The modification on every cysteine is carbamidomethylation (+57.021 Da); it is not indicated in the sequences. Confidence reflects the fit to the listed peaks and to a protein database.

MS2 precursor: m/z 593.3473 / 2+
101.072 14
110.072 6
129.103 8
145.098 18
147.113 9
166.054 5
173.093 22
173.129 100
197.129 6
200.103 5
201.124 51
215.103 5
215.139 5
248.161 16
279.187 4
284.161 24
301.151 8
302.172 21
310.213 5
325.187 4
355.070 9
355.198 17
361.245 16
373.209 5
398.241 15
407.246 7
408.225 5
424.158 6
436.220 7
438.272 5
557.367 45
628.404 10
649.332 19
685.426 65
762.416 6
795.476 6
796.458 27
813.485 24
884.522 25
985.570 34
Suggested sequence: SITAQGAPVLTK [99%]
PTMs: none
Theoretical neutral mass: 1184.6765 Da
Matched intensity: 89%
Bond coverage: 9 of 11
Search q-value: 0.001
Peak labels: 147.113 y_1 | 248.161 y_2 | 361.245 y_3 | 557.367 y_5 | 628.404 y_6 | 685.426 y_7 | 813.485 y_8 | 407.246 y_8++ | 884.522 y_9 | 985.570 y_10 | 201.124 b_2 | 302.172 b_3 | 373.209 b_4 | 129.103 y_1-H2O | 795.476 y_8-H2O | 796.458 y_8-NH3 | 398.241 y_8-H2O++ | 284.161 b_3-H2O | 355.198 b_4-H2O | 173.129 a_2 | 145.098 int. TA-CO | 173.093 int. TA | 197.129 int. PV | 200.103 int. AQ | 215.139 int. IT | 301.151 int. TAQ | 310.213 int. PVL | 325.187 int. GAPV | 101.072 immonium Q

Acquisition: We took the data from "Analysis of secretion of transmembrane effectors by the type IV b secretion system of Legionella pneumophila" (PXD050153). The origin of the sample is Legionella pneumophila. Proteins were cut into peptides with trypsin. How were the spectra acquired? On Q Exactive, using HCD.